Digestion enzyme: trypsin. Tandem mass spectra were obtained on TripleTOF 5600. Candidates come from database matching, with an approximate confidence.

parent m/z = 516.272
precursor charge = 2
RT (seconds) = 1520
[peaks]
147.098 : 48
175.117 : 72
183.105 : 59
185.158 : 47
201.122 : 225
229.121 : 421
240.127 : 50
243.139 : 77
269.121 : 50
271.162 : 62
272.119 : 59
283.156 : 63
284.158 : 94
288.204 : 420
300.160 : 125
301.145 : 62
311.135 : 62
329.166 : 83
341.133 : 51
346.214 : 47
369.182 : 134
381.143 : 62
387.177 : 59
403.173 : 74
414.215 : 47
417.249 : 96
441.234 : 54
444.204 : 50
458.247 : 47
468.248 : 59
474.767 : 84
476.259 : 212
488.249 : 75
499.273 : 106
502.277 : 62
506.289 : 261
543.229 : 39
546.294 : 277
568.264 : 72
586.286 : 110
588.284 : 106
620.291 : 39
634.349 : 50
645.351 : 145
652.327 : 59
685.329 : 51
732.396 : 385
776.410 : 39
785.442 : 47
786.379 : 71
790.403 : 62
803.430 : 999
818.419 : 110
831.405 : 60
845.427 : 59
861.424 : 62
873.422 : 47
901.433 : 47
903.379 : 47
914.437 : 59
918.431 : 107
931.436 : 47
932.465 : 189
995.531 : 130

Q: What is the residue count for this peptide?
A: Length: 10 residues.

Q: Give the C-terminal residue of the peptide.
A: Lysine, i.e. K.

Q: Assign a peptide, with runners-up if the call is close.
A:
* VEASVEAQAK	0.99

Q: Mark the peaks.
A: y8 at 803.430; b2 at 229.121; y7 at 732.396; y5 at 546.294; a2 at 201.122; y9 at 932.465; y6 at 645.351; b4-18 at 369.182; b3 at 300.160; y4 at 417.249; b5-18 at 468.248; y3 at 346.214